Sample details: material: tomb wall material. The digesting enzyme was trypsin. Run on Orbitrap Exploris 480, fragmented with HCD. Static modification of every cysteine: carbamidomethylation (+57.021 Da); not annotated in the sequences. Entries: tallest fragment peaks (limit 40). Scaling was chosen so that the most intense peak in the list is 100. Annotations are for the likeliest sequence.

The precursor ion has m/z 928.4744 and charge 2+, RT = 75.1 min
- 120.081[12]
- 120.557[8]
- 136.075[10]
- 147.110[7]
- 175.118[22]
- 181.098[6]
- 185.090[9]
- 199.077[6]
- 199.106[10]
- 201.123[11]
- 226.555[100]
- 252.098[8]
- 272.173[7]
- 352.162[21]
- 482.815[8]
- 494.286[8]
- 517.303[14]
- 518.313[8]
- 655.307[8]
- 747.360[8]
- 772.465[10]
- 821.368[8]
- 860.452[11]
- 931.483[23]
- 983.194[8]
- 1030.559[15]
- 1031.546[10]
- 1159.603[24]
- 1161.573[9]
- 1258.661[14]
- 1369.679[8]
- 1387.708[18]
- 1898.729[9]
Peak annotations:
175.118 y(1) +R
517.303 y(5)
747.360 y(7) +DD
860.452 y(8) +L
931.483 y(9) +A
1030.559 y(10) +V
1159.603 y(11) +E
1258.661 y(12) +V
1387.708 y(13) +E
1369.679 y(13)-H2O
252.098 b(3)-NH3
352.162 b(4)-H2O
181.098 PT-H2O internal
199.106 PT internal
201.123 TV internal
Best match: GNPTVEVEVALDDGTIAR, probability 0.99
Mods: none; Formula: C78H130N22O30; Precursor mass error: +1.0 ppm; Matched intensity: 47%; Bond coverage: 9 of 17; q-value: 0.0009; Precursor neutral mass: 1854.934 Da